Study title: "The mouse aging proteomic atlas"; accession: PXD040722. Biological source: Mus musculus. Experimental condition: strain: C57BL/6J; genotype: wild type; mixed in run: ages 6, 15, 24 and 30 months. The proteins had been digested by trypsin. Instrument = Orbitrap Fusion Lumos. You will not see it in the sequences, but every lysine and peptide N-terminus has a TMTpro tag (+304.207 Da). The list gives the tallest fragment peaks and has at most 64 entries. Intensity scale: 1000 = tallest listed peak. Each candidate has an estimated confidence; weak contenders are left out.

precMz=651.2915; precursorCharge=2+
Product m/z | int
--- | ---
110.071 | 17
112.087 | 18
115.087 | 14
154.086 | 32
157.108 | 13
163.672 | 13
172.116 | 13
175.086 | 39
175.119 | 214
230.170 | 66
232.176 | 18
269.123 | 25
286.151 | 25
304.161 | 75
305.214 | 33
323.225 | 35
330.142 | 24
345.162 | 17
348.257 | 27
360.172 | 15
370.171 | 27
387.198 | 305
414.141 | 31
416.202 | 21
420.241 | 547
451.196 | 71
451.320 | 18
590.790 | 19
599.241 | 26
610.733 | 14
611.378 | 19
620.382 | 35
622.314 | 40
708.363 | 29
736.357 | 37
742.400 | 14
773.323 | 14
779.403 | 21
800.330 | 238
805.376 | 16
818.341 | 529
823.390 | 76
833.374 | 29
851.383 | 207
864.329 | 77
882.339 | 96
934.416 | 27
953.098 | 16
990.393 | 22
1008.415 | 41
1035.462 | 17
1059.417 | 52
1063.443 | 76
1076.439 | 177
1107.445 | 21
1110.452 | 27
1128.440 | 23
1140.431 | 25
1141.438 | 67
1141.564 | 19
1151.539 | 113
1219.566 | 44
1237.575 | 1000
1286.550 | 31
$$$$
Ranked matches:
1. DW[+15.9949]NDM[+15.9949]ER | good
Modified residues: oxidation on W2 and oxidation on M5; Molecular formula: C47[13C]7H81N13[15N]2O20S; Cleavages seen: 6 of 6; Observed mass: 1300.568 Da; Residues the ladder does not order: none
Peak labels:
* 175.12 = y1
* 304.16 = y2
* 451.20 = y3
* 882.34 = y6
* 420.24 = b1
* 622.31 = b2
* 736.36 = b3
* 851.38 = b4
* 157.11 = y1-H2O
* 286.15 = y2-H2O
* 387.20 = y3-CH4SO
* 818.34 = y6-CH4SO
* 864.33 = y6-H2O
* 833.37 = b4-H2O
* 934.42 = b5-CH4SO
* 708.36 = a3
* 823.39 = a4
* 112.09 = imm. R-NH3
* 305.21 = intact tag